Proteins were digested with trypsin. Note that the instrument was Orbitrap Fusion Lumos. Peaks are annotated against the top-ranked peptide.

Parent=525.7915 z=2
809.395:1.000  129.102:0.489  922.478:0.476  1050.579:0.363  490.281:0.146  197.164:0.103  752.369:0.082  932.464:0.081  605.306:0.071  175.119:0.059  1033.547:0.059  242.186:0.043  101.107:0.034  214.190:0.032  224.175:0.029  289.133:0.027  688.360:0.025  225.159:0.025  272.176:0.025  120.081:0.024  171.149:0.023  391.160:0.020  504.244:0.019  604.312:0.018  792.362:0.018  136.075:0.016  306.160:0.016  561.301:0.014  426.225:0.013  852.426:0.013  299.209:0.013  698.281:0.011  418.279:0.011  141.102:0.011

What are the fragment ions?
y1 (175.12), y2 (306.16), y4 (490.28), y5 (605.31), y6 (752.37), y7 (809.40), y8 (922.48), b2 (242.19), b3 (299.21), b5 (561.30), y2-NH3 (289.13), y7-NH3 (792.36), b2-H2O (224.18), b2-NH3 (225.16), a1 (101.11), a2 (214.19), p (1050.58), internal GFDA (391.16), F immonium (120.08)

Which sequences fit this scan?
1. KIGFDAIMR (0.99)